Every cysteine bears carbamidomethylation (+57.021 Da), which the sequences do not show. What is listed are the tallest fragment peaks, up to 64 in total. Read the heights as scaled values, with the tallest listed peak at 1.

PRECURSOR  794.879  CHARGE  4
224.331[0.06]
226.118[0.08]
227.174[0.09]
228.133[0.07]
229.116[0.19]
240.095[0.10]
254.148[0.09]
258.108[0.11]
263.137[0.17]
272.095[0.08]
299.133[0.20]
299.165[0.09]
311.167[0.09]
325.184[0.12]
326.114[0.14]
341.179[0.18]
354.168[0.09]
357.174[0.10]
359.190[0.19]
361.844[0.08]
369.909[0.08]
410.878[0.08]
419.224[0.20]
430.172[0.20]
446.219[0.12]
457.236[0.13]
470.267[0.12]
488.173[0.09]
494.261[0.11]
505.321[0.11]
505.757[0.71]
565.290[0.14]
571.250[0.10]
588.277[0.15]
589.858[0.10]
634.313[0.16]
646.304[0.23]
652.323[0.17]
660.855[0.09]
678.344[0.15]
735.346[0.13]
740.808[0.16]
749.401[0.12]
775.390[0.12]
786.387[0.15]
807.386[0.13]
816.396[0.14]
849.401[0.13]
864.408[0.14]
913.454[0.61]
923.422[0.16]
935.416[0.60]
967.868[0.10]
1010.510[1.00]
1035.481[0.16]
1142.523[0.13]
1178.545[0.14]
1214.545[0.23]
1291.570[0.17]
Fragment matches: [(359.190, "y3 +PDK"), (446.219, "y4 +S"), (646.304, "y6 +EA"), (816.396, "y8 +GI"), (913.454, "y9 +P"), (457.236, "y9^2+"), (1010.510, "y10 +P"), (505.757, "y10^2+"), (311.167, "b3 +NPV"), (588.277, "b5 +NY"), (735.346, "b6 +F"), (935.416, "b8 +AE"), (1291.570, "b11 +VEQ"), (341.179, "y3-18"), (571.250, "b5-17"), (229.116, "int EV"), (240.095, "int EQ-18"), (258.108, "int EQ"), (299.133, "int PSN"), (357.174, "int VEQ"), (430.172, "int PSNM"), (565.290, "int PPGIEA")]
Rank 1: NPVNYFAEVEQIAFDPSNMPPGIEASPDK (good, 90%)
Modifications: none | Monoisotopic mass: 3175.4808 Da | Share of listed intensity explained: 55% | Backbone bonds with an ion: 11 of 28 | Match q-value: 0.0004 | Protein: Catalase (CAT, P04040) | Residues: 321-349 | Order not shown by the fragments: N1-V3, N4-Y5, A7-E8, V9-Q11, I12-M19, G22-I23, E24-A25, P27-K29

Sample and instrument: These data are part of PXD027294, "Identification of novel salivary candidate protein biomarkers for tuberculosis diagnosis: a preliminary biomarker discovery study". The sample originates from Homo sapiens. Protein digestion was performed with trypsin. Fragmentation: HCD; instrument: Q Exactive.